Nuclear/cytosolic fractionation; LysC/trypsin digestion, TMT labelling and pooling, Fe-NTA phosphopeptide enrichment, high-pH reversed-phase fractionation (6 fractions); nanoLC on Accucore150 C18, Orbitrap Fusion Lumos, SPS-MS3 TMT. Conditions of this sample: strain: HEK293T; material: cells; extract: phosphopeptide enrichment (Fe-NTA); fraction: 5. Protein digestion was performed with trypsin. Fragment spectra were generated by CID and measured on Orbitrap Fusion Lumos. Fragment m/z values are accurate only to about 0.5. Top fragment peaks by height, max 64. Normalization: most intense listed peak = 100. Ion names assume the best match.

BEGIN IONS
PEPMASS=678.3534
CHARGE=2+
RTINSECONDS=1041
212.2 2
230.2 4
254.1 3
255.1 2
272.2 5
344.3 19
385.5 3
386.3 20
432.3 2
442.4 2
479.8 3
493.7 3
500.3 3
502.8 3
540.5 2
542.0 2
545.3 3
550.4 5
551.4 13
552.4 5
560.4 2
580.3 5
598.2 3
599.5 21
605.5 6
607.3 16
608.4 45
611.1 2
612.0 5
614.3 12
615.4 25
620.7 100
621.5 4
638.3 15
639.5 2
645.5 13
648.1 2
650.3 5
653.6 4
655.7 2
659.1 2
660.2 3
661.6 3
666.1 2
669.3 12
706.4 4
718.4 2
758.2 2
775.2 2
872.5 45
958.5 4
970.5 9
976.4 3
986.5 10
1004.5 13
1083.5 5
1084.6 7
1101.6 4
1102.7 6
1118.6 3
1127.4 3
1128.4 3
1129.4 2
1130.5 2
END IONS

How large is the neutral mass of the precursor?
1354.692 Da, i.e. (m/z − 1.00728) × 2.

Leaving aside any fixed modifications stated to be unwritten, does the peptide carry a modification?
The answer is yes: a TMT 6/10/11-plex tag on the N-terminus and phosphorylation on S3.

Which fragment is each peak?
272.2  y2+
442.4  y4+
605.5  y5+
706.4  y6+
970.5  y8+
386.3  b1+
650.3  b3+
1084.6  b7+
872.5  y8-H3PO4+
552.4  b3-H3PO4+
653.6  b4-H3PO4+
1083.5  b8-H3PO4+
669.3  precursor-H2O++

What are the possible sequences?
1. (tmt)-RPS(ph)TYGIPR (0.98)

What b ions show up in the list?
b1, b3 and b7.

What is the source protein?
General transcription factor II-I (GTF2I, P78347), residues 410 to 418.

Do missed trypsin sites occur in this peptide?
There are none.